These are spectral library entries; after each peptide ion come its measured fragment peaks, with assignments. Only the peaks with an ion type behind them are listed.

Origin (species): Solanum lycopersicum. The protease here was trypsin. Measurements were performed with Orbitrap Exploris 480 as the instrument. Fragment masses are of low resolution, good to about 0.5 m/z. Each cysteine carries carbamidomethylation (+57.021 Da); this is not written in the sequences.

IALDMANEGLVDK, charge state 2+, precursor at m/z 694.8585
129.09 <126> [y1-H2O]
147.07 <106> [y1]
157.08 <704> [a2]
185.11 <846> [b2]
244.13 <81> [y2-H2O]
262.16 <272> [y2]
298.26 <85> [b3]
361.18 <249> [y3]
395.18 <80> [b4-H2O]
413.24 <230> [b4]
474.28 <119> [y4]
531.33 <411> [y5]
660.33 <167> [y6]
774.34 <448> [y7]
775.35 <114> [y7 iso1]
845.39 <621> [y8]
846.43 <281> [y8 iso1]
976.48 <574> [y9]
977.35 <180> [y9 iso1]
1091.49 <999> [y10]
1092.51 <342> [y10 iso1]
1204.50 <547> [y11]
1205.58 <166> [y11 iso1]
1275.64 <353> [y12]
1276.56 <159> [y12 iso1]
Reliability: 99%

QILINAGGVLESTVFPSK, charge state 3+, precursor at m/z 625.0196
129.10 <131> [y1-H2O]
147.08 <90> [y1]
214.20 <123> [a2]
234.16 <164> [y2]
242.16 <88> [b2]
313.16 <83> [y3-H2O]
327.24 <92> [a3]
331.19 <999> [y3]
337.23 <100> [b3-H2O]
355.35 <222> [b3]
450.26 <61> [b4-H2O]
460.24 <75> [y4-H2O]
468.27 <72> [b4]
478.26 <423> [y4]
479.22 <122> [y4 iso1]
495.30 <85> [y9-H2O++]
564.26 <80> [b5-H2O]
577.39 <94> [y5]
582.33 <142> [b5 or y11++]
636.37 <127> [b6-NH3]
678.42 <106> [y6]
749.42 <165> [b8-H2O]
750.42 <207> [b8-NH3]
765.41 <394> [y7]
766.41 <124> [y7 iso1]
767.38 <232> [b8]
768.40 <66> [b8 iso1]
848.52 <108> [b9-H2O]
849.49 <135> [b9-NH3]
866.60 <141> [b9]
876.43 <57> [y8-H2O]
894.44 <310> [y8]
895.37 <105> [y8 iso1]
1007.54 <293> [y9]
1008.56 <85> [y9 iso1]
Reliability: 99%

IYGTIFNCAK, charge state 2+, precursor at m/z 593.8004
129.18 <64> [y1-H2O]
136.10 <876> [Imm-Y]
147.08 <58> [y1]
201.11 <61> [y2-NH3]
249.19 <775> [a2]
277.13 <188> [b2]
316.16 <59> [b3-H2O]
334.24 <71> [b3]
378.18 <258> [y3]
417.23 <74> [b4-H2O]
475.23 <99> [y4-NH3]
492.25 <296> [y4]
493.27 <79> [y4 iso1]
622.25 <75> [y5-NH3]
639.34 <526> [y5]
640.33 <112> [y5 iso1]
752.37 <276> [y6]
753.35 <62> [y6 iso1]
853.45 <121> [y7]
892.42 <160> [y8-H2O]
910.46 <999> [y8]
911.42 <312> [y8 iso1]
1055.55 <65> [y9-H2O]
1073.51 <354> [y9]
1074.49 <145> [y9 iso1]
Reliability: 99%